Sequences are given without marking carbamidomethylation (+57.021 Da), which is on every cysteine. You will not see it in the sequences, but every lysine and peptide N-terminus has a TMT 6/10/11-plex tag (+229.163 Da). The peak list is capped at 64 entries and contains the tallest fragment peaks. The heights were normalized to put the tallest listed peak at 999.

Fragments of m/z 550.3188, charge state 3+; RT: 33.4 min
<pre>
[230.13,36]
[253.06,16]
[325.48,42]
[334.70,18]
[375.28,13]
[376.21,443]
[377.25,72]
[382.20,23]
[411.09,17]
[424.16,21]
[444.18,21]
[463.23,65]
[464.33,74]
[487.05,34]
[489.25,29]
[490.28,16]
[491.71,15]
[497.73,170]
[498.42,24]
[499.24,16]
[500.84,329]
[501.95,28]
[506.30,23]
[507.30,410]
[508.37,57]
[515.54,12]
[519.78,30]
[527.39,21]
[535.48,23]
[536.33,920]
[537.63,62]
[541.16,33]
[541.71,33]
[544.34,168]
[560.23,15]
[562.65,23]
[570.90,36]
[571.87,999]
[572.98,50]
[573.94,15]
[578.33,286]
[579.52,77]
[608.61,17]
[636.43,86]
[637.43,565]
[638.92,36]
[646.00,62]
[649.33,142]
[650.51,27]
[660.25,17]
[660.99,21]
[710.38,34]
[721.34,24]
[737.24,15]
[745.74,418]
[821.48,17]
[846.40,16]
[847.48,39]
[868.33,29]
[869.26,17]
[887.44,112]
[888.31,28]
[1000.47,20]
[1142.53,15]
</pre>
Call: VVADTGDIAAMK
Assignment confidence: confident, 99%
Modified residues: only the fixed ones | Formula: C66[13C]8H127N15[15N]2O22S | Monoisotopic mass: 1647.9271 Da | Matched intensity: 72% | Cleavages seen: 6 of 11 | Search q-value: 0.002 | Taxon: Escherichia coli | Measured neutral mass: 1647.935 Da | Termini: one end was not made by the enzyme | Order taken from the database: V2-D7
Peak identities: y1+ = 376.21, y1+ isotope = 377.25, b7++ = 444.18, y2-H2O+ = 489.25, b8++ = 500.84, y2+ = 507.30, y2+ isotope = 508.37, b9-H2O++ = 527.39, b9++ = 536.33, precursor-H2O+++ = 544.34, b10++ = 571.87, y3+ = 578.33, y3+ isotope = 579.52, b11++ = 637.43, y4+ = 649.33, y4+ isotope = 650.51, y11++ = 660.99, b7+ = 887.44, b7+ isotope = 888.31, b8+ = 1000.47

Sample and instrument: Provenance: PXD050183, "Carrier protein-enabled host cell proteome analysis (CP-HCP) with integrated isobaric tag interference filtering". In terms of species, the sample is from Escherichia coli. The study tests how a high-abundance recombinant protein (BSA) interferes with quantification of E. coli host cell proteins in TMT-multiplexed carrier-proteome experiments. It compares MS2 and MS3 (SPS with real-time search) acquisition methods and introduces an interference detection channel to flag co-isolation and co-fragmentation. Proteolytic enzyme: trypsin. Mass spectrometer: Orbitrap Fusion. Fragmentation method: CID. The fragment scans are low resolution (about ±0.5 m/z).